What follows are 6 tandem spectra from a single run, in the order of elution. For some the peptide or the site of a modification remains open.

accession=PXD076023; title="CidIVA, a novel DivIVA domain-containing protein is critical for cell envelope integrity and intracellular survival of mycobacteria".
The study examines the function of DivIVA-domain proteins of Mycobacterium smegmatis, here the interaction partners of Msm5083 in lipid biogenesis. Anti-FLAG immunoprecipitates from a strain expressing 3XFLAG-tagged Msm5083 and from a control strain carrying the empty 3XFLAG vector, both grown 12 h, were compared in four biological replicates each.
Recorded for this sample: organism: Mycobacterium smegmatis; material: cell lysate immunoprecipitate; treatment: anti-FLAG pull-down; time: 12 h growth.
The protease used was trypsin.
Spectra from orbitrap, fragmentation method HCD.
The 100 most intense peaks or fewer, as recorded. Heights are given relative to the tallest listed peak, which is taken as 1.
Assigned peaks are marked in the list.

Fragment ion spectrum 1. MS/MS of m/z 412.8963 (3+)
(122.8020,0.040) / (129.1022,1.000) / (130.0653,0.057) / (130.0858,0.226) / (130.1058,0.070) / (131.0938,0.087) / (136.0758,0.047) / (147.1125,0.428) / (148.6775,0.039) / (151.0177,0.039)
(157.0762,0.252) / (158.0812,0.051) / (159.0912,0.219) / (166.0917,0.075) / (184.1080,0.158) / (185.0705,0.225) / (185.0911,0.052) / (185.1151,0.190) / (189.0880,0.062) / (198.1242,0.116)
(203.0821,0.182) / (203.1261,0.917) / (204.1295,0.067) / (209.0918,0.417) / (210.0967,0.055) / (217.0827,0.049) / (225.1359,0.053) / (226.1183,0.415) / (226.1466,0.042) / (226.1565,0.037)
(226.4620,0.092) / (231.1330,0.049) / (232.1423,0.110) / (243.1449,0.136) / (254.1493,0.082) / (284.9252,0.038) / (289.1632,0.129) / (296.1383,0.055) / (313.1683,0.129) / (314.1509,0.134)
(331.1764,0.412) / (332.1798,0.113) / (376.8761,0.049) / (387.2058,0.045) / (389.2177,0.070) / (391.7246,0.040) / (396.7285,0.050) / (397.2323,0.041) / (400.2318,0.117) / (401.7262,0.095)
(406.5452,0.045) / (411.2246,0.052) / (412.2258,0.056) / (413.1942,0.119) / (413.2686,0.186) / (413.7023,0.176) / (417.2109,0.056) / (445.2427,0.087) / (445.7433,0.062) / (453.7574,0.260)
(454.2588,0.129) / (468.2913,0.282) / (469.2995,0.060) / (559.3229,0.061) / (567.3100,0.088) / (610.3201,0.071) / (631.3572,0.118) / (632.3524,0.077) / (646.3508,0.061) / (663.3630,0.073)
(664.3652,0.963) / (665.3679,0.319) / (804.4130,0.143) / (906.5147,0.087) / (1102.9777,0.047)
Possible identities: no peptide assigned

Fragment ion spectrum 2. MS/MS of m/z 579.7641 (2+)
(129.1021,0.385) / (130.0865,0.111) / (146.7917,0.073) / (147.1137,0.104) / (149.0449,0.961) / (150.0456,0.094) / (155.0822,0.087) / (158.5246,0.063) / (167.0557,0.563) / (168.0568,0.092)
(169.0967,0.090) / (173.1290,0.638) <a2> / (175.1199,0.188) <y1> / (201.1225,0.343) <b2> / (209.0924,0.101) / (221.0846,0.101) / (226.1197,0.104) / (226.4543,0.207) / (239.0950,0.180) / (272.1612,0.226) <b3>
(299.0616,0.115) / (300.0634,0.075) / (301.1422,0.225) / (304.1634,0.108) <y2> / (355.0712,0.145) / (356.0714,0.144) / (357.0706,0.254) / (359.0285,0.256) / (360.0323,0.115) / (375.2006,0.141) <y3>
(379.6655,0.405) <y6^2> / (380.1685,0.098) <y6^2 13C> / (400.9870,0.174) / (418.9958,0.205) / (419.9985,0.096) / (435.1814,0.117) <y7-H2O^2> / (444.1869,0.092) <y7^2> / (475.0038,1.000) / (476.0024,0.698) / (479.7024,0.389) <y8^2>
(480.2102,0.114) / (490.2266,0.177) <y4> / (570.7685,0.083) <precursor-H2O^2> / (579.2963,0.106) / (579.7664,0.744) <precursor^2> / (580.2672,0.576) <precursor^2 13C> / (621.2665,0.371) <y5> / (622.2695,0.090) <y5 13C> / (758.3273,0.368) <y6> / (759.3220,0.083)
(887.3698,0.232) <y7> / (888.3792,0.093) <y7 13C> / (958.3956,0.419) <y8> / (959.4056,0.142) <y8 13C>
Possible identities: {"SLAEHMDAER": "confident, 99%"}
Error: +0.1 ppm; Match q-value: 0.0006

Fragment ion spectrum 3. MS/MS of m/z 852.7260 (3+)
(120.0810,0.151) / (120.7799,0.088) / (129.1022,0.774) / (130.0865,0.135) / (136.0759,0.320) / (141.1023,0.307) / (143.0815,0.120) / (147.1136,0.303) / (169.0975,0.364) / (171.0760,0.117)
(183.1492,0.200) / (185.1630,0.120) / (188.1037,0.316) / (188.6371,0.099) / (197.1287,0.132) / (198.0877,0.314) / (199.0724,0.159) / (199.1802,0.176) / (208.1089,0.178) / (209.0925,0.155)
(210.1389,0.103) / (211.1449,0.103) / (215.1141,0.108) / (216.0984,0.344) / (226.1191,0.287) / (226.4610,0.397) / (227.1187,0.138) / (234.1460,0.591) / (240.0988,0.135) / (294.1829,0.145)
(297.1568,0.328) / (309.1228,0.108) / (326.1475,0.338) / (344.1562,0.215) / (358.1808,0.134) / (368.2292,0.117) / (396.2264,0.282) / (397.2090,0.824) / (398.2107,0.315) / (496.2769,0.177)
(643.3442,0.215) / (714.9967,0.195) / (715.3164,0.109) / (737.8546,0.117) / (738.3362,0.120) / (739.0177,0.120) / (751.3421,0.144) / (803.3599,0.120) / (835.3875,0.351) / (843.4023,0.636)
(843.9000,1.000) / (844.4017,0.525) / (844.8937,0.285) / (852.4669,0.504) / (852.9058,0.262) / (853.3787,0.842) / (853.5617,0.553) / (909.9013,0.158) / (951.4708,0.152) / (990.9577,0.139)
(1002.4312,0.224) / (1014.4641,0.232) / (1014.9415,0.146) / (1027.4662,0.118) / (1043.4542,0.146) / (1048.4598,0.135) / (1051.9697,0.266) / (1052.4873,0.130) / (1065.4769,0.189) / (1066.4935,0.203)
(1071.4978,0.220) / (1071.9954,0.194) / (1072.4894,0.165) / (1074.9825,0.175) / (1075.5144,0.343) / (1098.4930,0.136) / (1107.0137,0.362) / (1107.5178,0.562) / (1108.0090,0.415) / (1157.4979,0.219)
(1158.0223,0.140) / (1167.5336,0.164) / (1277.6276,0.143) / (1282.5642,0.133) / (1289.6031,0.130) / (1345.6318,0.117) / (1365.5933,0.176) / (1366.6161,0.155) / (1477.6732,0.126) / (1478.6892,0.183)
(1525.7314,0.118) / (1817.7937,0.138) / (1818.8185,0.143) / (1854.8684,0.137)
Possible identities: unidentified

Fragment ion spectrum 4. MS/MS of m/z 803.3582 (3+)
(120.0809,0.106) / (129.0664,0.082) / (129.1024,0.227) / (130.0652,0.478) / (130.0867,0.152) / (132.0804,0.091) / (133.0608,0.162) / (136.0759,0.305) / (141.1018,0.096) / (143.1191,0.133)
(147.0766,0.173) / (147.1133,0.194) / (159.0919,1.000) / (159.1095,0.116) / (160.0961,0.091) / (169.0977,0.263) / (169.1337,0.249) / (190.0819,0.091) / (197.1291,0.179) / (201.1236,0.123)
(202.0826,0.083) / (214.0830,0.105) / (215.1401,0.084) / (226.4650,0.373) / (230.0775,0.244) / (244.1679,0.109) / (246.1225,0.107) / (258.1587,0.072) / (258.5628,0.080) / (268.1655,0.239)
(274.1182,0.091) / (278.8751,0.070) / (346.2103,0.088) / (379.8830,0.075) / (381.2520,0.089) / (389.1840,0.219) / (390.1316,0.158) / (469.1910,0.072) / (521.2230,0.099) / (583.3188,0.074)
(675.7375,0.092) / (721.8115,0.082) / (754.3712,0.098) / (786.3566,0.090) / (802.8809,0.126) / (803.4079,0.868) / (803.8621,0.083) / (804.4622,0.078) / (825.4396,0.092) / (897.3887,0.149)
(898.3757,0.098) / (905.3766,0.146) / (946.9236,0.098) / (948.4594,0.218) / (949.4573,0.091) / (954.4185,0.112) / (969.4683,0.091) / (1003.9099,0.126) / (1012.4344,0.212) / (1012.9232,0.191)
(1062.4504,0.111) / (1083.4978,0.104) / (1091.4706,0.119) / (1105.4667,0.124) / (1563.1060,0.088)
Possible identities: unknown

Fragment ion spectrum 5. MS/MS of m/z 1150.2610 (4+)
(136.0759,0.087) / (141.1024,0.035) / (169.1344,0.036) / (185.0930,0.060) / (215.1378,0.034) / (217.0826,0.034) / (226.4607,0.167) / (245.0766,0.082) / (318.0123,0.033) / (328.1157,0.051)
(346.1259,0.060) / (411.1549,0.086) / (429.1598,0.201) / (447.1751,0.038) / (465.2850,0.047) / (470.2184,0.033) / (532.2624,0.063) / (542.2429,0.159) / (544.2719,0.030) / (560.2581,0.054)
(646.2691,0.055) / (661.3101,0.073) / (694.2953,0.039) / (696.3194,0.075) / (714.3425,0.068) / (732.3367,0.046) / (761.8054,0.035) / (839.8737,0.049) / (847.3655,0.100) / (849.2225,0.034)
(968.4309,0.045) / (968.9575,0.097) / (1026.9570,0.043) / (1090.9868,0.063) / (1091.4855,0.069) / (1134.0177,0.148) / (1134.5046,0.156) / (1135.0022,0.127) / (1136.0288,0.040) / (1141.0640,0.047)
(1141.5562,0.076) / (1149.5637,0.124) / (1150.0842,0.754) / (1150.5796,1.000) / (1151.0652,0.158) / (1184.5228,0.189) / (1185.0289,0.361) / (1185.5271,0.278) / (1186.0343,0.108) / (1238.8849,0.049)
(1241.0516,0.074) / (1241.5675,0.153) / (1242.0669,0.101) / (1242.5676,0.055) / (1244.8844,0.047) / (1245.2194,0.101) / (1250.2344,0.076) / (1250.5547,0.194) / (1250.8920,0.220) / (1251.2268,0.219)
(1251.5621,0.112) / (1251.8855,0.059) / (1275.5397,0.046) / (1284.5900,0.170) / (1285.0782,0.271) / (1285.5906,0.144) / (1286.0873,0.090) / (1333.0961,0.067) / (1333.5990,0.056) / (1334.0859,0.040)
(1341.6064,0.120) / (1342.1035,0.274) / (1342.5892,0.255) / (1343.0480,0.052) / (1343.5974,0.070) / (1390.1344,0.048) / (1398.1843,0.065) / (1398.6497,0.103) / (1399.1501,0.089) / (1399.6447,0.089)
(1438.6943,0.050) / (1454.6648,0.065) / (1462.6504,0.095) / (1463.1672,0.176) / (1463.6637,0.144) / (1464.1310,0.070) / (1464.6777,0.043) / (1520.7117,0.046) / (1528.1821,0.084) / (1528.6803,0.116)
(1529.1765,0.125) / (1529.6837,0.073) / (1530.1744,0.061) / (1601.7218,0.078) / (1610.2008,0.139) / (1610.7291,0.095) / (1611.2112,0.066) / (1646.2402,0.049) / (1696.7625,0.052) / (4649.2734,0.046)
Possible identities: none found

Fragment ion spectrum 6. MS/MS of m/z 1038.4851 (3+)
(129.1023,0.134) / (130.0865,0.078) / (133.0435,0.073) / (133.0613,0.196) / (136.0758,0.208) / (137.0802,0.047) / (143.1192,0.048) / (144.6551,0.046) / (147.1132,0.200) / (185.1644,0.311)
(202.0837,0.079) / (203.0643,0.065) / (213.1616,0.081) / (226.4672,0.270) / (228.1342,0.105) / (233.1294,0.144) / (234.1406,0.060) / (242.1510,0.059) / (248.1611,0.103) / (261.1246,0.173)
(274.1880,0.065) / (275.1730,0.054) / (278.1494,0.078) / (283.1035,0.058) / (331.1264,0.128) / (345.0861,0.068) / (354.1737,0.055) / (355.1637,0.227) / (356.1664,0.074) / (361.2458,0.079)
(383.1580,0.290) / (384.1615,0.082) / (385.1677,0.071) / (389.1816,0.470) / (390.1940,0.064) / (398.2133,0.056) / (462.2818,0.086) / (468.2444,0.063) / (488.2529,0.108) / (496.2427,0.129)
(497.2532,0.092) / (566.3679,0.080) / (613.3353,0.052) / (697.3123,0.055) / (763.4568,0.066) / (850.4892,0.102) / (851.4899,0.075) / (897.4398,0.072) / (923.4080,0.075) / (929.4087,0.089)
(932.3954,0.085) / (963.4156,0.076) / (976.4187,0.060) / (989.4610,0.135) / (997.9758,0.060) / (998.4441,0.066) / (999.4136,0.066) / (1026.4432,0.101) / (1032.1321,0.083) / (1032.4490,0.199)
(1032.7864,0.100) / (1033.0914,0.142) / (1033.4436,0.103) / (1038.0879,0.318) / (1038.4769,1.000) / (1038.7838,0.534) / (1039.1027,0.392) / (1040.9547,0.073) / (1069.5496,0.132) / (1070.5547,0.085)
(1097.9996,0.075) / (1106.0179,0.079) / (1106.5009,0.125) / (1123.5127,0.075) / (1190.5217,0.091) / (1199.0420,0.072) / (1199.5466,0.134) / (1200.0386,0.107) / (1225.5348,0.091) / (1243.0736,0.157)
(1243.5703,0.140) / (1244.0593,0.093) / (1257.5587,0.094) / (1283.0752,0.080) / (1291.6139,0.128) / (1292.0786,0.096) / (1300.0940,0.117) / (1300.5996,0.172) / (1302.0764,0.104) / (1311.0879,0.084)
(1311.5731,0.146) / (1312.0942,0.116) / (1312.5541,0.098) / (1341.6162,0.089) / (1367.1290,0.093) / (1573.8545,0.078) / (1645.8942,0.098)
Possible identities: unknown